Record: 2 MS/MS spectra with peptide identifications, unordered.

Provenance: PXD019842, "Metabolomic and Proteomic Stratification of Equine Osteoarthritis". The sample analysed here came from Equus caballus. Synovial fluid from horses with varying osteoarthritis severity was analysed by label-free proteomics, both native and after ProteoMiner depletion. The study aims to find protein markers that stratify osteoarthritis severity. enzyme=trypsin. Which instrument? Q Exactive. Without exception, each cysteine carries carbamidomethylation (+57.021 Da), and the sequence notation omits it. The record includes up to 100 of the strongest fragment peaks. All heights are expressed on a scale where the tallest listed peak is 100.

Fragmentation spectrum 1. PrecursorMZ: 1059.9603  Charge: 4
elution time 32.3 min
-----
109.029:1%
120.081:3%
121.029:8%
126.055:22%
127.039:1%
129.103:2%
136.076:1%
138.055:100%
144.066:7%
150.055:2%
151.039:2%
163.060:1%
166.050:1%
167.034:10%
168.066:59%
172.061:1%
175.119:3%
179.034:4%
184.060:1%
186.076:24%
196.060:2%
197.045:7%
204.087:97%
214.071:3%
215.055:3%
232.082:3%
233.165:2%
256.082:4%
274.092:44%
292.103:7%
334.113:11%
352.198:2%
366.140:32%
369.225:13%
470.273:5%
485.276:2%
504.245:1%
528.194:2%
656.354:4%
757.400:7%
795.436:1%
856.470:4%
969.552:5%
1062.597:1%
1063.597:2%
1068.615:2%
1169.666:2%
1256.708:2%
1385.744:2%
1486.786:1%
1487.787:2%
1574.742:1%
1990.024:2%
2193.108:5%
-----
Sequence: FIN[+2245.7990]ETESTVIVTWTPPR at M+1
Probability: 90%
Mods: an N-glycan of composition HexNAc5Hex4NeuAc2 on N3
Peak labels: 120.081 = imm(F), 138.055 = HexNAc fragment, 144.066 = HexNAc fragment, 168.066 = HexNAc-2H2O, 175.119 = y1, 186.076 = HexNAc-H2O, 204.087 = HexNAc, 233.165 = a2, 274.092 = NeuAc-H2O, 292.103 = NeuAc, 352.198 = y3-NH3, 366.140 = HexHexNAc, 369.225 = y3, 470.273 = y4, 485.276 = y8^2, 504.245 = b4, 528.194 = Hex2HexNAc, 656.354 = y5, 757.400 = y6, 856.470 = y7, 969.552 = y8, 1068.615 = y9, 1169.666 = y10, 1256.708 = y11, 1385.744 = y12, 1486.786 = y13, 1487.787 = y13 13C, 1990.024 = Y0, 2193.108 = Y1

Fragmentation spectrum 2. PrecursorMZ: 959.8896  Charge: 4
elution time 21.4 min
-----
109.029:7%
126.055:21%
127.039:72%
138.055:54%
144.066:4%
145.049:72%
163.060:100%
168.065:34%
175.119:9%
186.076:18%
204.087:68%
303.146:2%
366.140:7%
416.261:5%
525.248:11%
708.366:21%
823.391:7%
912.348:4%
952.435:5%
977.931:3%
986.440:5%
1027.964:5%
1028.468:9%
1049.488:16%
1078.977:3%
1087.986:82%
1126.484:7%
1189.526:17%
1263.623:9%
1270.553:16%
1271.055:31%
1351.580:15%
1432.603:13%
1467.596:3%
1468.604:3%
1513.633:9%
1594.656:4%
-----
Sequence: YRCN[+1864.6342]DTIPEDYEIQR
Probability: 90%
Mods: an N-glycan of composition HexNAc2Hex9 on N4
Precursor mass error: +4.1 ppm
Peak labels: 138.055 = HexNAc fragment, 144.066 = HexNAc fragment, 168.065 = HexNAc-2H2O, 175.119 = y1, 186.076 = HexNAc-H2O, 204.087 = HexNAc, 303.146 = b2-NH3, 366.140 = HexHexNAc, 416.261 = y3, 525.248 = y8^2, 708.366 = y5, 823.391 = y6, 952.435 = y7, 986.440 = Y0^2, 1049.488 = y8, 1087.986 = Y1^2, 1189.526 = Y2^2, 1263.623 = y10, 1270.553 = Y3^2, 1271.055 = Y3^2 13C, 1351.580 = Y4^2, 1432.603 = Y5^2